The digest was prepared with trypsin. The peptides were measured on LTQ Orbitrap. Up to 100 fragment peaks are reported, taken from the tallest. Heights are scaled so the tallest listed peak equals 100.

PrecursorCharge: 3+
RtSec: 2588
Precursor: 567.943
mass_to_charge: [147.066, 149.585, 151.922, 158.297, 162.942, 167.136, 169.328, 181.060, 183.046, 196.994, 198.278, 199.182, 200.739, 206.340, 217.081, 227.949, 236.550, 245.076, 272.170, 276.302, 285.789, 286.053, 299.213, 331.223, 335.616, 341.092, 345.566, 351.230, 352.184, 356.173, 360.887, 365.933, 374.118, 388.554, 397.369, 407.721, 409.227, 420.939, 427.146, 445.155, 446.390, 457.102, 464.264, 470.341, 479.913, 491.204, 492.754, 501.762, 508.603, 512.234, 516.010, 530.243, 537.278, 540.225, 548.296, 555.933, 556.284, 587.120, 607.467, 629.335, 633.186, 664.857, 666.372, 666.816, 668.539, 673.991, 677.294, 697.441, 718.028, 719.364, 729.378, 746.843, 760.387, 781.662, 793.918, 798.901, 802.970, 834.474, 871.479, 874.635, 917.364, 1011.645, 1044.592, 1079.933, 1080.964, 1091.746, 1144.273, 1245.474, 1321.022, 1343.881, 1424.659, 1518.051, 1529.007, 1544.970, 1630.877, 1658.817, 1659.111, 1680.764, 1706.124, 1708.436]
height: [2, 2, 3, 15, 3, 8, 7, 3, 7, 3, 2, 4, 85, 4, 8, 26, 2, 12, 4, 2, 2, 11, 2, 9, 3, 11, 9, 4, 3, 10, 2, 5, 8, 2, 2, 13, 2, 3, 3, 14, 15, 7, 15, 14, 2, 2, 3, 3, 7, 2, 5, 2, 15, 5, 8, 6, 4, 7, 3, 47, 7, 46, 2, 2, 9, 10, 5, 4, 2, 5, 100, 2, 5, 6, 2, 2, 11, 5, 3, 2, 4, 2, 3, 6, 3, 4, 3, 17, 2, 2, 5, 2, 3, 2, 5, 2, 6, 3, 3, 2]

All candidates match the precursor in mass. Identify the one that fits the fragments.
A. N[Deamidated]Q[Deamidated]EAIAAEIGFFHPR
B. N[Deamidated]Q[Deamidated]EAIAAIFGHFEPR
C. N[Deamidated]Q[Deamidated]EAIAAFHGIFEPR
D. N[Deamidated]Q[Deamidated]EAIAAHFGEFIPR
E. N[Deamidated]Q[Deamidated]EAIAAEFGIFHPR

Which one? A, N[Deamidated]Q[Deamidated]EAIAAEIGFFHPR. Count of matched b and y ions: 12 for A, 9 for B, 9 for C, 9 for D and 10 for E.

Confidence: confident, 99%
Peak labels: 272.170 is y2, 409.227 is y3, 352.184 is y5^2+, 760.387 is y6, 501.762 is y8^2+, 537.278 is y9^2+, 629.335 is y11^2+, 664.857 is y12^2+, 729.378 is y13^2+, 245.076 is b2, 374.118 is b3, 445.155 is b4, 492.754 is y8-H2O^2+, 427.146 is b4-H2O, 540.225 is b5-H2O, 217.081 is a2